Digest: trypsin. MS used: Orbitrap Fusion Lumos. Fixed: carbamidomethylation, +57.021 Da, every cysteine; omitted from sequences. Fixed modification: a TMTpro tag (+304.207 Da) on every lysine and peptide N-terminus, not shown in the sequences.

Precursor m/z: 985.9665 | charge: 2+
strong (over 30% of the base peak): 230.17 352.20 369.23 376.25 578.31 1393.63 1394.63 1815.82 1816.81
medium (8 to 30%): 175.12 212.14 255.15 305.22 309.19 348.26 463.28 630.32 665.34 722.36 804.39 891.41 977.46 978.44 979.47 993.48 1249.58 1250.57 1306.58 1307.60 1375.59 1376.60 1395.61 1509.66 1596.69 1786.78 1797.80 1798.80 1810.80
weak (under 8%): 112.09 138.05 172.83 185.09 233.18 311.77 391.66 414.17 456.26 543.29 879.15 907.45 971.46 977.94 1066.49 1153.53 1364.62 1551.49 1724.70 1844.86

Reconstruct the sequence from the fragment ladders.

From precursor m/z 985.9665 and charge 2+, the neutral mass comes to 1969.918 Da.

y series from the C-terminal end, starting value H2O + H+ (19.018):
y1 175.12: +156.10 = R
y3 369.23: +194.11 = a mass that would fit P + P
y4 456.26: +87.03 = S
y5 543.29: +87.03 = S
y6 630.32: +87.03 = S
y8 804.39: +174.07 = a mass that would fit S + S
y9 891.41: +87.02 = S
y10 978.44: +87.03 = S
y 1249.58: +271.14 = maybe D + R; order not shown
y 1306.58: +57.00 = G
y 1393.63: +87.05 = S
Delta (MH+ - last y): 577.30 = an unassigned stretch

With a proton (1.007) as the starting point, the b ladder from the N-terminus reads:
b1 376.25: +375.24 = A with the terminal +304.21
b2 463.28: +87.03 = S
b3 578.31: +115.03 = D
b4 665.34: +87.03 = S
b5 722.36: +57.02 = G
b 993.48: +271.12 = maybe D + R; order not shown

Putting the steps together: ASDSG{271.12}SS{174.07}SSS{194.11}R. This is not a full sequence.

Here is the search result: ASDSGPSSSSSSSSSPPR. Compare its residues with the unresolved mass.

- PSS: calculated 271.117, observed 271.12
- SS: calculated 174.064, observed 174.07
- PP: calculated 194.106, observed 194.11
Total: 1969.915 Da calculated, 1969.918 Da from the precursor.

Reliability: 99%
Identified fragments: Imm-R-NH3 112.09 | y1 175.12 | PS internal 185.09 | y2-NH3 255.15 | cleaved tag 305.22 | a1 348.26 | y3-NH3 352.20 | y3 369.23 | b1 376.25 | y4 456.26 | b2 463.28 | y5 543.29 | b3 578.31 | y6 630.32 | b4 665.34 | b5 722.36 | y8 804.39 | y9 891.41 | prec-NH3(2+) 977.46 | y10 978.44 | b8 993.48 | y13 1249.58 | y13+i 1250.57 | y14 1306.58 | y15-H2O 1375.59 | y15-NH3 1376.60 | y15 1393.63